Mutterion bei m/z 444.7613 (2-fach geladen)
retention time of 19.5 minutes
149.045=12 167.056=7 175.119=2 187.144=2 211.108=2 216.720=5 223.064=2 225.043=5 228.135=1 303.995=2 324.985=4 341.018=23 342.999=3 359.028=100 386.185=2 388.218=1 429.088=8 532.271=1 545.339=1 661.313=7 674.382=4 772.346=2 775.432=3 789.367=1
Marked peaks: 545.34 is y4, 674.38 is y5 +E, 775.43 is y6 +T, 388.22 is y6^2, 187.14 is a2
Candidates, best first: {"ITEELRK": "more likely than not, 70%", "LTEKLER": "less likely, 15%"}

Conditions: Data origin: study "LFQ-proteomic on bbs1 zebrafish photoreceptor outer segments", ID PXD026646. In terms of species, the sample is from Danio rerio. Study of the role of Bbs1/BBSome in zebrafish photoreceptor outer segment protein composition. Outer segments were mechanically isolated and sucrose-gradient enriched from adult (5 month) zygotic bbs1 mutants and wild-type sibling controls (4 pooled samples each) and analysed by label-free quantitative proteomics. Outer segments isolated from dissected retinae, sucrose gradient enrichment, iST kit digestion (trypsin), iRT spike-in; nanoLC C18 (M-Class) on Q Exactive HF-X, DDA top20 HCD, label-free quantification. Sample conditions: material: photoreceptor outer segments (retina); genotype: bbs1 knockout; time: adult, 5 months; extract: sucrose gradient enriched outer segments. Digestion was done with trypsin. Fragmentation = HCD.